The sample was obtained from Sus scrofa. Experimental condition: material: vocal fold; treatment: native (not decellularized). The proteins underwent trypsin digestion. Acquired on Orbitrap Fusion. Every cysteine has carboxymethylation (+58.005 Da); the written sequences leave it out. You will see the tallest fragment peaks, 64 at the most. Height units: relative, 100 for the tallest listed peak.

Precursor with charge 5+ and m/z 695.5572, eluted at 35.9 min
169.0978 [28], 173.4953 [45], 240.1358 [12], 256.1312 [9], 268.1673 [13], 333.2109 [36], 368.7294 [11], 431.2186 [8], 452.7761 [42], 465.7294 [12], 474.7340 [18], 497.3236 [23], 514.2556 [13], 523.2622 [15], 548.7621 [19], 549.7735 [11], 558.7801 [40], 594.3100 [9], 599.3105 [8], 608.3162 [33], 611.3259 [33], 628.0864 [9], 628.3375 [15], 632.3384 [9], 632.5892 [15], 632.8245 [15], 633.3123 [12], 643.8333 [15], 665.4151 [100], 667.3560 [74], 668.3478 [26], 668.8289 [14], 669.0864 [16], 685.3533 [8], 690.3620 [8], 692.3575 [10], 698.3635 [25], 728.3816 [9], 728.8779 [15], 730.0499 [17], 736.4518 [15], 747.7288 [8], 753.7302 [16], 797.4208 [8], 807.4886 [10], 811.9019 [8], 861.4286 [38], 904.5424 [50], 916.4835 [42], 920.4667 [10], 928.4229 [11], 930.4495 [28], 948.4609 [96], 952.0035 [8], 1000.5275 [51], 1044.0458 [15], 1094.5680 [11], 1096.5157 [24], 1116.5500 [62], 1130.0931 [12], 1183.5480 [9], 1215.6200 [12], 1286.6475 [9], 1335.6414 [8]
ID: SRPQASAYSPAVATSPAPAAHTYSEAPAAPAPKPR
P(correct): 99%
Also possible: nothing close
Mods: none
Formula: C153H237N45O48
Precursor mass error: +0.2 ppm
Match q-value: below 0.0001
Neutral mass: 3472.750 Da
Order not fixed by the main ion series: S1-A7, P18-A26, P30-A31, P32-R35
Peak labels: int(PA) 169.0978, int(APA) 240.1358, int(SPA) 256.1312, int(PAV) 268.1673, y6²⁺ 333.2109, y7²⁺ 368.7294, b8²⁺ 431.2186, y9²⁺ 452.7761, b9-H2O²⁺ 465.7294, b9²⁺ 474.7340, y4 497.3236, b10-H2O²⁺ 514.2556, b10²⁺ 523.2622, b11-H2O²⁺ 549.7735, b11²⁺ 558.7801, b12-H2O²⁺ 599.3105, b12²⁺ 608.3162, y18³⁺ 611.3259, b13²⁺ 643.8333, y6 665.4151, y20³⁺ 667.3560, b14-H2O²⁺ 685.3533, b7 698.3635, y22³⁺ 730.0499, y7 736.4518, y23³⁺ 753.7302, y8 807.4886, b8 861.4286, y9 904.5424, y18²⁺ 916.4835, a9 920.4667, b9-H2O 930.4495, b9 948.4609, y19²⁺ 952.0035, y20²⁺ 1000.5275, y21²⁺ 1044.0458, y22²⁺ 1094.5680, b11 1116.5500, y23²⁺ 1130.0931, b12 1215.6200, b13 1286.6475